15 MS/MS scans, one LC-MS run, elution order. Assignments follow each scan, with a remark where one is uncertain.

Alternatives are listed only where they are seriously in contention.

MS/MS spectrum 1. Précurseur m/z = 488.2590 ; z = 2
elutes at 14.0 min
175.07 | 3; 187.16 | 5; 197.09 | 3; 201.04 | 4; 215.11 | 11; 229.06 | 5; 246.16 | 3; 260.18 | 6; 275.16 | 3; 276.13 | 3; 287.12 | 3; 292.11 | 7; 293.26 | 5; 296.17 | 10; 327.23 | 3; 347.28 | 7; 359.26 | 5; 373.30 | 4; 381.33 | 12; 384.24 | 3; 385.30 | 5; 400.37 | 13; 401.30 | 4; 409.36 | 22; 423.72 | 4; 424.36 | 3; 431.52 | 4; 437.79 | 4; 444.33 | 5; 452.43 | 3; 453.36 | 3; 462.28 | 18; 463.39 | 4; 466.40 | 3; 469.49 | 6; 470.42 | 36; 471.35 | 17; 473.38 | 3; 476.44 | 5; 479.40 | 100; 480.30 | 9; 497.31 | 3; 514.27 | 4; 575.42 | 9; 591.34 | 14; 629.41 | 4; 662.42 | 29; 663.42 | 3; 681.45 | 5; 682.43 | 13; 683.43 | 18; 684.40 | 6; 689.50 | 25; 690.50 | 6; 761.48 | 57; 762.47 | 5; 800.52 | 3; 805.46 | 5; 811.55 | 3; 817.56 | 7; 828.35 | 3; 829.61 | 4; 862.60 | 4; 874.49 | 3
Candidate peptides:
1) TGQNVETVK [99%]
Monoisotopic mass: 974.5033 Da; Precursor mass error: +0.2 ppm; Order not fixed by the main ion series: none
Peak identities:
- y(2), 246.16
- b(3), 287.12
- y(3), 347.28
- b(4)-NH3, 384.24
- y(7)-H2O²⁺, 400.37
- y(7)²⁺, 409.36
- y(4), 476.44
- prec-H2O²⁺, 479.40
- y(5), 575.42
- b(6), 629.41
- y(6), 689.50
- y(6)+i, 690.50
- y(7)-NH3, 800.52
- b(8)-H2O, 811.55
- y(7), 817.56
- b(8), 829.61
- y(8), 874.49

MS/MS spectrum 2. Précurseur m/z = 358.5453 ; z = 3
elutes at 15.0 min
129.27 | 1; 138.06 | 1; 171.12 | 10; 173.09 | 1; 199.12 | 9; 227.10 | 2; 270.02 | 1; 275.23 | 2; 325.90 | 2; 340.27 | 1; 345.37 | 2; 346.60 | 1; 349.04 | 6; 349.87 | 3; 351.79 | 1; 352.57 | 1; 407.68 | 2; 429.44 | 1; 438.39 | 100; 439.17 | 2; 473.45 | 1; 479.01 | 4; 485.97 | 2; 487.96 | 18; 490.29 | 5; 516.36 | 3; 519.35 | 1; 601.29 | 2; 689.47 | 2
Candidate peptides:
1) VVSVAVEDKK [99%]
Monoisotopic mass: 1072.6128 Da; Precursor mass error: +1.2 ppm; Order not fixed by the main ion series: S3-K10
Peak identities:
- a(2), 171.12
- b(2), 199.12
- y(8)²⁺, 438.39
- y(9)-H2O²⁺, 479.01
- y(9)²⁺, 487.96

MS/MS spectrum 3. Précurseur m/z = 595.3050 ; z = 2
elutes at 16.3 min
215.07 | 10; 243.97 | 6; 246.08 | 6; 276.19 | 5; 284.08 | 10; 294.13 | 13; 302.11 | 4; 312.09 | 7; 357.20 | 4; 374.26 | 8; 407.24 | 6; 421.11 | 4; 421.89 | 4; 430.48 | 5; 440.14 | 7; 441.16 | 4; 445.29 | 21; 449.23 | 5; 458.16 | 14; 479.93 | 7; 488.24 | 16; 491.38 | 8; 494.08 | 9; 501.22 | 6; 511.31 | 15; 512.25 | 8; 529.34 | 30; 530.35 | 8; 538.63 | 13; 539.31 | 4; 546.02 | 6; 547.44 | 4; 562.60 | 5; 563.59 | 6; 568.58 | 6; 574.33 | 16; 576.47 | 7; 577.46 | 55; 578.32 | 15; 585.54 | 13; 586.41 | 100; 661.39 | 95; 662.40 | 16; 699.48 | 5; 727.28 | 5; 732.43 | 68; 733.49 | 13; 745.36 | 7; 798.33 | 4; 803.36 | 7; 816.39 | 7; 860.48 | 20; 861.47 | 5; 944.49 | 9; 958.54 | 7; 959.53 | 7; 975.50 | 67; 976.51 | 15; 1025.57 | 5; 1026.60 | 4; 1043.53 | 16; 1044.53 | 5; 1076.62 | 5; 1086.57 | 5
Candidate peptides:
1) LTDQASEAQVK [99%]
Monoisotopic mass: 1188.5986 Da; Precursor mass error: -2.7 ppm; Order not fixed by the main ion series: none
Peak identities:
- b(2), 215.07
- y(2), 246.08
- a(3), 302.11
- b(3)-H2O, 312.09
- y(3)-NH3, 357.20
- y(3), 374.26
- y(4), 445.29
- b(4), 458.16
- y(9)²⁺, 488.24
- b(5)-H2O, 511.31
- b(5), 529.34
- b(5)+i, 530.35
- y(5), 574.33
- prec-H2O²⁺, 586.41
- y(6), 661.39
- y(6)+i, 662.40
- b(7)-H2O, 727.28
- y(7), 732.43
- y(7)+i, 733.49
- b(7), 745.36
- b(8)-H2O, 798.33
- b(8), 816.39
- y(8), 860.48
- y(8)+i, 861.47
- b(9), 944.49
- y(9)-NH3, 958.54
- y(9), 975.50
- y(9)+i, 976.51
- b(10)-H2O, 1025.57
- b(10), 1043.53
- b(10)+i, 1044.53
- y(10), 1076.62

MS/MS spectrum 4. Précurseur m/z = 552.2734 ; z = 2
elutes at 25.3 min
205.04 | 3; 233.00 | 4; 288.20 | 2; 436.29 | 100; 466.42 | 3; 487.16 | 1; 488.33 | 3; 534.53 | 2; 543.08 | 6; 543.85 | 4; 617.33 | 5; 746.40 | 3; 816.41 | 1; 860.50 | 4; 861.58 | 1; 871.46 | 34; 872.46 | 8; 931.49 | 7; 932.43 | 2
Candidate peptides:
1) TMPQAEALDK [60%]
Peak identities:
- a(2), 205.04
- b(2), 233.00
- y(5)²⁺, 288.20
- y(8)²⁺, 436.29
- y(8), 871.46
- y(8)+i, 872.46

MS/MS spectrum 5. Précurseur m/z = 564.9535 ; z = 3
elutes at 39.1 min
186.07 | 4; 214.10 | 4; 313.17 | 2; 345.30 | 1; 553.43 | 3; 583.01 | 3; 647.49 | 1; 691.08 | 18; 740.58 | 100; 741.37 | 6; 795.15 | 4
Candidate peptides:
1) NVVSEFNVDPTESKK [90%]
Monoisotopic mass: 1691.8366 Da; Precursor mass error: +1.2 ppm; Order not fixed by the main ion series: N1-V2, S4-E5, F6-K15
Peak identities:
- a(2), 186.07
- b(2), 214.10
- b(3), 313.17
- y(10)²⁺, 583.01
- y(12)²⁺, 691.08
- y(13)²⁺, 740.58

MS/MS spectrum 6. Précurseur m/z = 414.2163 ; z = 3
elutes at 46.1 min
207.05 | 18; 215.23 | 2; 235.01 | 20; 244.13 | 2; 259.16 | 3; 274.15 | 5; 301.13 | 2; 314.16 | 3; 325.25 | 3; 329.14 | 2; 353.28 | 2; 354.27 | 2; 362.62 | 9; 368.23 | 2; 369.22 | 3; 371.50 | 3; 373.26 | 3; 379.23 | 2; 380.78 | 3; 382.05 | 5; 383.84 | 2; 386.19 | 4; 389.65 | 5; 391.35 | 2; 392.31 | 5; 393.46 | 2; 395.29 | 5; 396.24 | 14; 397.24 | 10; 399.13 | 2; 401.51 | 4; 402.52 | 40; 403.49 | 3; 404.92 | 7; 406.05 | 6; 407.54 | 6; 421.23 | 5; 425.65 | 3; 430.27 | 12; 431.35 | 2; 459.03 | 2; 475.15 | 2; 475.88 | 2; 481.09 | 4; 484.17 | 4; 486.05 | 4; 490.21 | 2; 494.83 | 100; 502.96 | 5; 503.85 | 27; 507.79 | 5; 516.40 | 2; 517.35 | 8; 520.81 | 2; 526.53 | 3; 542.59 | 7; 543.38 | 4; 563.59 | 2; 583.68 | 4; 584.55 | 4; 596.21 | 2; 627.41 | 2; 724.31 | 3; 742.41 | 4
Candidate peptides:
1) SFFVDQSGVVR [99%]
Monoisotopic mass: 1239.6248 Da; Precursor mass error: +1.8 ppm; Order not fixed by the main ion series: S1-F2, S7-G8, V10-R11
Peak identities:
- a(2), 207.05
- b(2), 235.01
- y(2), 274.15
- b(6)²⁺, 362.62
- y(3), 373.26
- b(3), 382.05
- y(4) or y(8)²⁺, 430.27
- b(4), 481.09
- y(9)-H2O²⁺, 494.83
- y(9)²⁺, 503.85
- y(5), 517.35
- b(5), 596.21
- b(6), 724.31

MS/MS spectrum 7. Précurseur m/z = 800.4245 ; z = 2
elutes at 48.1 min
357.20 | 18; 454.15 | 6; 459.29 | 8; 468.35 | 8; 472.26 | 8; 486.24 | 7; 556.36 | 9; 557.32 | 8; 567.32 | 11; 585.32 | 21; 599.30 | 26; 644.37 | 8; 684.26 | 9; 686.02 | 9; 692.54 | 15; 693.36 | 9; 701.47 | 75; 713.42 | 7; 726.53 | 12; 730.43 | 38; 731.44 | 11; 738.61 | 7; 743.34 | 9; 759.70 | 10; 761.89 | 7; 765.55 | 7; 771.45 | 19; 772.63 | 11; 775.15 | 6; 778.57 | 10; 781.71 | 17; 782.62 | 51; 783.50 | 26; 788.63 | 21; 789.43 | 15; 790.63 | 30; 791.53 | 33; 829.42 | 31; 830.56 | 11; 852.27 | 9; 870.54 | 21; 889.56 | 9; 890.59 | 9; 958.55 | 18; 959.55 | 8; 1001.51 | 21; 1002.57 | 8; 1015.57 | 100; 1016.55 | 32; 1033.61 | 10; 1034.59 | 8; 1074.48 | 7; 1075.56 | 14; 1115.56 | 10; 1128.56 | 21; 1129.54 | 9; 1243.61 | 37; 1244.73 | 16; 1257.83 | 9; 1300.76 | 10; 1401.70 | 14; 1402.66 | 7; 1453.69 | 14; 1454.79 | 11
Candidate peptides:
1) VVTGDIGEVMNQPIK [99%]
Monoisotopic mass: 1598.8338 Da; Precursor mass error: +0.4 ppm; Order not fixed by the main ion series: Q12-I14
Peak identities:
- y(3) or b(4), 357.20
- b(5)-H2O, 454.15
- y(4)-NH3, 468.35
- b(5), 472.26
- b(6)-H2O, 567.32
- b(6), 585.32
- y(5), 599.30
- y(13)-H2O²⁺, 692.54
- y(13)²⁺, 701.47
- y(6)-NH3, 713.42
- y(6), 730.43
- y(6)+i, 731.44
- a(8), 743.34
- b(8), 771.45
- b(8)+i, 772.63
- prec-H2O²⁺, 791.53
- y(7), 829.42
- y(7)+i, 830.56
- b(9), 870.54
- y(8), 958.55
- y(8)+i, 959.55
- b(10), 1001.51
- b(10)+i, 1002.57
- y(9), 1015.57
- y(9)+i, 1016.55
- b(11), 1115.56
- y(10), 1128.56
- y(10)+i, 1129.54
- y(11), 1243.61
- y(11)+i, 1244.73
- y(12), 1300.76
- y(13), 1401.70
- y(13)+i, 1402.66
- b(14), 1453.69
- b(14)+i, 1454.79

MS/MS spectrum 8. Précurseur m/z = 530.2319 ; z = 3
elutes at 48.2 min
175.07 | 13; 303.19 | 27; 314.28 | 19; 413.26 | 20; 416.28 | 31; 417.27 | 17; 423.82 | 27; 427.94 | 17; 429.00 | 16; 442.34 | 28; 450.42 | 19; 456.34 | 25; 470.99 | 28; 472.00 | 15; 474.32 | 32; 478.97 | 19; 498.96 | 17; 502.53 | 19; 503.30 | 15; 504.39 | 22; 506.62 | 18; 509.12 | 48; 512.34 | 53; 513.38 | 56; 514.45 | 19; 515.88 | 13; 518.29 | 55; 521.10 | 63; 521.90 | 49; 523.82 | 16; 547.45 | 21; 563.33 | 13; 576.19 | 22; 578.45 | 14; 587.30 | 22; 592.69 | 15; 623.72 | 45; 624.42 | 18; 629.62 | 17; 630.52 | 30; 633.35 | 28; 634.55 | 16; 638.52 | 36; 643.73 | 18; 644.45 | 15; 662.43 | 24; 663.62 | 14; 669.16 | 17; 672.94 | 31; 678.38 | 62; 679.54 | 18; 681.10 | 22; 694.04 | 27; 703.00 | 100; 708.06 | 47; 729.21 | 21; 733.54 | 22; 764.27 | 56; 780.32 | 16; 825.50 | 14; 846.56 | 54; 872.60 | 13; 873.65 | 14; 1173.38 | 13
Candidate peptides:
1) LAEDGM[Oxidation]MFDM[Oxidation]LQR [85%]
2) LAEDGMM[Oxidation]FDM[Oxidation]LQR [15%]
Too few site-determining ions to place the modification firmly.
Monoisotopic mass: 1587.6731 Da; Precursor mass error: +0.5 ppm; Order not fixed by the main ion series: L1-A2, D4-M6
Peak identities for the leading candidate:
- y(1), 175.07
- y(2), 303.19
- b(3), 314.28
- y(6)²⁺, 413.26
- y(3), 416.28
- b(8)²⁺, 456.34
- y(7)²⁺, 478.97
- y(4), 563.33
- b(10)-H2O²⁺, 578.45
- b(10)²⁺, 587.30
- b(6), 633.35
- y(10)²⁺, 638.52
- b(11)²⁺, 643.73
- y(5), 678.38
- y(5)+i, 679.54
- y(11)²⁺, 703.00
- b(12)²⁺, 708.06
- b(7), 764.27
- y(6), 825.50
- b(10), 1173.38

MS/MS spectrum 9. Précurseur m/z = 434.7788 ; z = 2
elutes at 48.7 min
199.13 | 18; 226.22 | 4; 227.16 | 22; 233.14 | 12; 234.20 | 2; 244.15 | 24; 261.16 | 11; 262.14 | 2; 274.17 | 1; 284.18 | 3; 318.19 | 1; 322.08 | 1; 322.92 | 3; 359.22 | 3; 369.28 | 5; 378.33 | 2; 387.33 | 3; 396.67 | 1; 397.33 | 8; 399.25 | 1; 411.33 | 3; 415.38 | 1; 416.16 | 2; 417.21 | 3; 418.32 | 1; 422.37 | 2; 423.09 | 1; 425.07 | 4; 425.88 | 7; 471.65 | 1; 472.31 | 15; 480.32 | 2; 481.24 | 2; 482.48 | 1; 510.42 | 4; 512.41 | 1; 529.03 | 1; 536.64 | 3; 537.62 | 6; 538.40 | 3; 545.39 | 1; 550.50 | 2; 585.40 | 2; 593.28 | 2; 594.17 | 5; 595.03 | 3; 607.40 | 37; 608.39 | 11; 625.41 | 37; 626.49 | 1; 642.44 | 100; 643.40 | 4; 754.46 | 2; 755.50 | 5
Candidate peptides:
1) LLGLIDPK [99%]
Monoisotopic mass: 867.5430 Da; Precursor mass error: +0.1 ppm; Order not fixed by the main ion series: P7-K8
Peak identities:
- a(2), 199.13
- y(2)-H2O, 226.22
- b(2), 227.16
- y(2), 244.15
- b(3), 284.18
- y(3), 359.22
- y(7)²⁺, 378.33
- b(4), 397.33
- prec-H2O²⁺, 425.88
- y(4), 472.31
- b(5), 510.42
- y(5), 585.40
- b(6)-H2O, 607.40
- b(6)-H2O+i, 608.39
- b(6), 625.41
- b(6)+i, 626.49
- y(6), 642.44
- y(6)+i, 643.40
- y(7), 755.50

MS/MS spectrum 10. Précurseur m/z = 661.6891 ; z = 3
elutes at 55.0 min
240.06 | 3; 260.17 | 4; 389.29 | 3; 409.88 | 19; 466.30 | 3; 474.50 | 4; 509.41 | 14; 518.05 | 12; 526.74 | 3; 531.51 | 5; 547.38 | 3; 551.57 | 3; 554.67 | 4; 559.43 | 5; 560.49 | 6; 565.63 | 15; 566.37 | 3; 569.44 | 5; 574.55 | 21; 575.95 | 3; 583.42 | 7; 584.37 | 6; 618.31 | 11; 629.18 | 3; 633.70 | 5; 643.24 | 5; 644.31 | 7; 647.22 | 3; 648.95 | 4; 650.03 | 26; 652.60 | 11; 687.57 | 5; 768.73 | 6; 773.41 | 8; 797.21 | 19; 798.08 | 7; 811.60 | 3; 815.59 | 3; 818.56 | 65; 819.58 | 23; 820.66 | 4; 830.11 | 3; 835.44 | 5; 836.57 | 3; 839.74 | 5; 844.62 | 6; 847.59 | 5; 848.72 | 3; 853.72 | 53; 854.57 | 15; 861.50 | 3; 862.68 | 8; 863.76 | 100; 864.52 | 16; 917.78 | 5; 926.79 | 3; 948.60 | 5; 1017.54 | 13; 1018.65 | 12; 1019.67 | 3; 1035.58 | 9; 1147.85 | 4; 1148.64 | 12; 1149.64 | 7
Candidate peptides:
1) QEPPRDEISIPYQGIKI [90%]
Monoisotopic mass: 1982.0473 Da; Precursor mass error: -0.9 ppm; Order not fixed by the main ion series: Q1-E2, P3-E7, I8-S9, P11-I15
Peak identities:
- b(2)-H2O, 240.06
- y(2), 260.17
- y(7)²⁺, 409.88
- y(8)²⁺, 466.30
- b(9)-H2O²⁺, 518.05
- b(9)²⁺, 526.74
- y(10)²⁺, 566.37
- b(10)-H2O²⁺, 574.55
- b(10)²⁺, 583.42
- b(16)³⁺, 618.31
- y(7), 818.56
- y(7)+i, 819.58
- b(7)-NH3, 835.44
- b(7)-NH3+i, 836.57
- b(15)-H2O²⁺, 853.72
- b(15)²⁺, 862.68
- y(15)²⁺, 863.76
- b(10)-NH3, 1148.64
- b(10)-NH3+i, 1149.64

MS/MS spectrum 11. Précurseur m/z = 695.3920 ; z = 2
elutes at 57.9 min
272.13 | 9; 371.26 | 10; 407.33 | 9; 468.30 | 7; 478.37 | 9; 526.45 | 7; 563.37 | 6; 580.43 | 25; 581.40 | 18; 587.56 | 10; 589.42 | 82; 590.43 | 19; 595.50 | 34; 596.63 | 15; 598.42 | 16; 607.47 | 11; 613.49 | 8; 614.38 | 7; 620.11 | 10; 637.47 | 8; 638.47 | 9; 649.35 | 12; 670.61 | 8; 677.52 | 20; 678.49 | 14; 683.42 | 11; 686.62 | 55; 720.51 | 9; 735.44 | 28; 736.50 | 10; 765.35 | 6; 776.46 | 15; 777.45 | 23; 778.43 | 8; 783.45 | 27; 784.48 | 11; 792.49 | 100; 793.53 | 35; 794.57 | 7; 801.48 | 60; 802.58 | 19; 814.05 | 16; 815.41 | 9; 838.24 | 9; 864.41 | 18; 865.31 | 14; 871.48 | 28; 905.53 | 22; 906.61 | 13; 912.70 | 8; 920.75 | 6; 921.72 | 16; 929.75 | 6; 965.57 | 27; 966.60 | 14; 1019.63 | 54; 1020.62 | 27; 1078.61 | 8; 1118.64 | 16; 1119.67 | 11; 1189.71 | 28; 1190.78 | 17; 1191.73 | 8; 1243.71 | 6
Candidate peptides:
1) VVLLTSGMPPFTK [99%]
Monoisotopic mass: 1388.7738 Da; Precursor mass error: -3.1 ppm; Order not fixed by the main ion series: P9-T12
Peak identities:
- b(4)-H2O, 407.33
- b(5), 526.45
- y(5), 589.42
- y(5)+i, 590.43
- b(6)-H2O, 595.50
- b(6)-H2O+i, 596.63
- b(6), 613.49
- prec-H2O²⁺, 686.62
- y(6), 720.51
- y(7), 777.45
- y(7)+i, 778.43
- b(8)-H2O, 783.45
- b(8)-H2O+i, 784.48
- b(8), 801.48
- b(8)+i, 802.58
- y(8), 864.41
- y(9), 965.57
- y(9)+i, 966.60
- y(10), 1078.61
- y(11), 1191.73
- b(12), 1243.71

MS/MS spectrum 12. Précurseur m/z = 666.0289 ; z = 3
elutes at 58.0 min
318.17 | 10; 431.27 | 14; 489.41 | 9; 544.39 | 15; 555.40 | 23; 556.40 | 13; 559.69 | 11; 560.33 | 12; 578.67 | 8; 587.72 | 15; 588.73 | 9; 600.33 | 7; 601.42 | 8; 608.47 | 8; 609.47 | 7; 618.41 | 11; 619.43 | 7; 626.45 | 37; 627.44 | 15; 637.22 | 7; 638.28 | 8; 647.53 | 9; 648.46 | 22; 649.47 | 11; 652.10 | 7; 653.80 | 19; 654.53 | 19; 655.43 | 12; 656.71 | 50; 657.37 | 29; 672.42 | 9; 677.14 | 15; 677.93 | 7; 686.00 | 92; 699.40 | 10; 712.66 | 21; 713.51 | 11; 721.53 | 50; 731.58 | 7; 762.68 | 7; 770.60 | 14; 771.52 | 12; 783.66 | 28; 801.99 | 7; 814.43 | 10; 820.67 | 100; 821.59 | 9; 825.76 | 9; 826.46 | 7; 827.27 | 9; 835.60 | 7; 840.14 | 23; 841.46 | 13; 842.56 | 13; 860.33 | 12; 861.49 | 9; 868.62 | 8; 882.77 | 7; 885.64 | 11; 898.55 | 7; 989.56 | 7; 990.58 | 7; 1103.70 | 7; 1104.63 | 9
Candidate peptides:
1) TLLQVAPGDDTNVQILGGGK [99%]
Monoisotopic mass: 1995.0637 Da; Precursor mass error: +0.6 ppm; Order not fixed by the main ion series: T1-V5, G8-T11, G17-K20
Peak identities:
- y(4), 318.17
- y(5), 431.27
- y(6), 544.39
- b(5), 555.40
- b(6)-H2O, 608.47
- b(6), 626.45
- b(6)+i, 627.44
- y(13)²⁺, 637.22
- y(7), 672.42
- y(14)²⁺, 686.00
- y(15)²⁺, 721.53
- y(8), 771.52
- b(15)²⁺, 783.66
- b(16)²⁺, 840.14
- y(9), 885.64

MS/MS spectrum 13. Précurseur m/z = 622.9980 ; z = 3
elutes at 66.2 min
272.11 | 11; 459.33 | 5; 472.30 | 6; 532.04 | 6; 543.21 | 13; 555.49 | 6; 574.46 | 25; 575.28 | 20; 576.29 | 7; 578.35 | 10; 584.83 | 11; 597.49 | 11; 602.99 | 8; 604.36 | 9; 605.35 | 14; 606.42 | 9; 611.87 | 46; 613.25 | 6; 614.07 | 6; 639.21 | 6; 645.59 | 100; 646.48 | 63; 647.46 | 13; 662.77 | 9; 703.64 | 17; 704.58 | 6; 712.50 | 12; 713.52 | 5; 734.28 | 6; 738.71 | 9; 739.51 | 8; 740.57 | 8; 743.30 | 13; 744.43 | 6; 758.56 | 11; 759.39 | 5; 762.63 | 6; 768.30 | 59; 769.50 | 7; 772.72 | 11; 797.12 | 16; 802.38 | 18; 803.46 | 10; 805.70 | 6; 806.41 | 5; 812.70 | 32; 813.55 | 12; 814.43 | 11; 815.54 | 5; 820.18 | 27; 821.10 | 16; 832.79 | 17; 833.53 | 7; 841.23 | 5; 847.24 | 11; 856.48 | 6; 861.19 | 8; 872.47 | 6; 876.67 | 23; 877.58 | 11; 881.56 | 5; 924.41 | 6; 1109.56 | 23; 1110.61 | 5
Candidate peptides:
1) ILAIDADPDANLADALGAK [99%]
Monoisotopic mass: 1865.9735 Da; Precursor mass error: -0.7 ppm; Order not fixed by the main ion series: I1-A6, P8-D9, A15-L16, G17-A18
Peak identities:
- y(5), 459.33
- y(10)²⁺, 472.30
- b(11)²⁺, 555.49
- y(6), 574.46
- y(12)²⁺, 578.35
- b(6), 597.49
- b(12)-H2O²⁺, 602.99
- b(12)²⁺, 611.87
- y(7), 645.59
- b(7), 712.50
- b(7)+i, 713.52
- y(8), 758.56
- y(8)+i, 759.39
- b(16)²⁺, 797.12
- b(18)²⁺, 861.19
- y(9), 872.47
- b(11), 1109.56
- b(11)+i, 1110.61

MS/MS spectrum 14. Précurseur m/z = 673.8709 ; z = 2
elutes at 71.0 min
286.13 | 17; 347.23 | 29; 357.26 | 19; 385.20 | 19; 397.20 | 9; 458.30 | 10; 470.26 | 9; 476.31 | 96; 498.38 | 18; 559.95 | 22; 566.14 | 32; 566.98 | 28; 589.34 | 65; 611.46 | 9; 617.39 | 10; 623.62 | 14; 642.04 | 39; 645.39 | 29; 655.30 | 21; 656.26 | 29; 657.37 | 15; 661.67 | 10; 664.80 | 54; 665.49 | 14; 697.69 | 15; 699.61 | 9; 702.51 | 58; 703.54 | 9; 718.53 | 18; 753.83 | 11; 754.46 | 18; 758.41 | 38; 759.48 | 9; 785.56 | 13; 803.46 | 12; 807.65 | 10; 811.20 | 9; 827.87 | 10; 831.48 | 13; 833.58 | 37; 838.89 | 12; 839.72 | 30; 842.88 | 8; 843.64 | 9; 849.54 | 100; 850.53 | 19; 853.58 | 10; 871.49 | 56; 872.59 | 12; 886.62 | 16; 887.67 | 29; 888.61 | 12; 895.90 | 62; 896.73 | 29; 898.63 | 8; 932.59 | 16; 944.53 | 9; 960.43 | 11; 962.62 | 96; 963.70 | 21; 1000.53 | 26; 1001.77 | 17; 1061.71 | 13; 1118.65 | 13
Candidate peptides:
1) IGDVLM[Oxidation]LLETAR [99%]
Monoisotopic mass: 1345.7275 Da; Precursor mass error: -0.2 ppm; Order not fixed by the main ion series: I1-D3, T10-R12
Peak identities:
- b(3), 286.13
- y(3), 347.23
- a(4), 357.26
- b(4), 385.20
- y(4)-H2O, 458.30
- a(5), 470.26
- y(4), 476.31
- b(5), 498.38
- y(5), 589.34
- y(11)²⁺ or a(6), 617.39
- b(6), 645.39
- prec-H2O²⁺, 664.80
- y(6), 702.51
- y(6)+i, 703.54
- b(7), 758.41
- b(7)+i, 759.48
- y(7)-H2O, 831.48
- y(7), 849.54
- y(7)+i, 850.53
- b(8)-H2O, 853.58
- b(8), 871.49
- b(8)+i, 872.59
- y(8)-H2O, 944.53
- y(8), 962.62
- y(8)+i, 963.70
- b(9), 1000.53
- y(9), 1061.71

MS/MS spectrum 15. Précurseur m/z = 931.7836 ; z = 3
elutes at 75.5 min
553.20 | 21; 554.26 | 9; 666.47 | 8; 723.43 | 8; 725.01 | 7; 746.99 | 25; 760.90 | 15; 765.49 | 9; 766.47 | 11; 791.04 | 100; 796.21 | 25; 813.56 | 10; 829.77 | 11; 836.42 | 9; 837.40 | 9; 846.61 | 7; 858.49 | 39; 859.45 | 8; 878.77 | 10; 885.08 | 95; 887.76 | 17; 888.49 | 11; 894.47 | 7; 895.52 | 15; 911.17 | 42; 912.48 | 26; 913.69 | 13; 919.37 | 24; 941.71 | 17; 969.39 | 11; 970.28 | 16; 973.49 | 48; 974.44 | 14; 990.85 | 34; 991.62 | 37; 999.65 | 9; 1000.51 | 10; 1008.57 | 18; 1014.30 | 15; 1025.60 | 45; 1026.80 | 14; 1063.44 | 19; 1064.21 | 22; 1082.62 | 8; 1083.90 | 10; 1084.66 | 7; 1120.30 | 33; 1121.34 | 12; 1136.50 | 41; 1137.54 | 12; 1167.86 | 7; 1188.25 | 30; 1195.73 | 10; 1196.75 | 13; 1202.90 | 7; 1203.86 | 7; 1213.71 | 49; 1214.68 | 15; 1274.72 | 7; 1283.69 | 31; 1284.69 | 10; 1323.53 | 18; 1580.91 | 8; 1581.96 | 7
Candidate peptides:
1) NIGNDISVVIGMPSLFYDPENVDER [90%]
Monoisotopic mass: 2792.3327 Da; Precursor mass error: -1.3 ppm; Order not fixed by the main ion series: N1-V8, P13-F16, P19-V22, D23-R25
Peak identities:
- b(15)-H2O²⁺, 746.99
- y(13)²⁺, 791.04
- b(8), 813.56
- b(16)²⁺, 829.77
- y(7), 858.49
- y(7)+i, 859.45
- y(15)²⁺, 885.08
- b(9)-H2O, 894.47
- b(9)-NH3, 895.52
- b(17)²⁺, 911.17
- b(9), 912.48
- y(16)²⁺, 941.71
- y(8), 973.49
- y(8)+i, 974.44
- y(17)²⁺, 990.85
- b(10), 1025.60
- b(11), 1082.62
- y(9), 1136.50
- y(9)+i, 1137.54
- b(22)²⁺, 1188.25
- b(12), 1213.71
- b(12)+i, 1214.68
- y(23)-H2O²⁺, 1274.72
- y(10) or y(23)²⁺, 1283.69
- y(13), 1580.91
- y(13)+i, 1581.96

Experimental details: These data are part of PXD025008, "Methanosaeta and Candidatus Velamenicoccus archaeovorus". Sample conditions: run type: fraction series; organism: Methanosaeta and Candidatus Velamenicoccus archaeovorus (enrichment culture); material: cells; medium: methanogenic medium with limonene as carbon source; fraction: gel slice 10. Digestion of the proteins employed trypsin. Acquisition details: instrument LTQ Orbitrap Velos, fragmentation CID. The fragment scans are low resolution (about ±0.5 m/z).